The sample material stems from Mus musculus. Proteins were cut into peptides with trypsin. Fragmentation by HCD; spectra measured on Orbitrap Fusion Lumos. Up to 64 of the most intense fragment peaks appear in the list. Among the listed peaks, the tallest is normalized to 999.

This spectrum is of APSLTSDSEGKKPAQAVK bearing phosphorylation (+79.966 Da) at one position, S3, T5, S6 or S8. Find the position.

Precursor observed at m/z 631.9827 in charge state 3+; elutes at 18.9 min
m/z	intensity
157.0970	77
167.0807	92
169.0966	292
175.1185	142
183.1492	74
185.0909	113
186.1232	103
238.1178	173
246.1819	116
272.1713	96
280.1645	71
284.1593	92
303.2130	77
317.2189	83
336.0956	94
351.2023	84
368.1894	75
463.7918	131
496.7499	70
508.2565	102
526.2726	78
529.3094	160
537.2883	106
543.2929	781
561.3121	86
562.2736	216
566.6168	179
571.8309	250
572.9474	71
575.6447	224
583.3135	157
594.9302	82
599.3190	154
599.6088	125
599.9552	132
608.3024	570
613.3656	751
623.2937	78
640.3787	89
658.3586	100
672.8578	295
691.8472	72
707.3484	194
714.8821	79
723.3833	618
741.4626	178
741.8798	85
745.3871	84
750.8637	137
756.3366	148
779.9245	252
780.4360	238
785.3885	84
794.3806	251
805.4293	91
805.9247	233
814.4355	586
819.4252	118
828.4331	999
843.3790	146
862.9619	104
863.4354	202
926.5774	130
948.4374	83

The site of modification is S3; the peptide is APS(ph)LTSDSEGKKPAQAVK. S3 fits b3 at 336.0956, y14++ at 723.3833 and y15++ at 779.9245; the alternative, T5, fails to. S3 fits y13++ at 672.8578, y14++ at 723.3833 and y15++ at 779.9245; the alternative, S6, fails to. ion(s): y13++ at 672.8578, y14++ at 723.3833 and y15++ at 779.9245 | fits: S3 | does not fit: S8.

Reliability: firm, 99%
Matched peaks: y6 613.3656 | y14++ 723.3833 | y16-H3PO4++ 814.4355 | y17+++ 608.3024 | y13++ 672.8578 | b2 169.0966 | y15++ 779.9245 | y11++ 571.8309 | y7 741.4626 | b3-H3PO4 238.1178 | prec-H3PO4+++ 599.3190 | y9++ 463.7918 | y9 926.5774 | y2 246.1819 | y17-H3PO4++ 862.9619 | b3 336.0956 | b4-H3PO4 351.2023 | y3 317.2189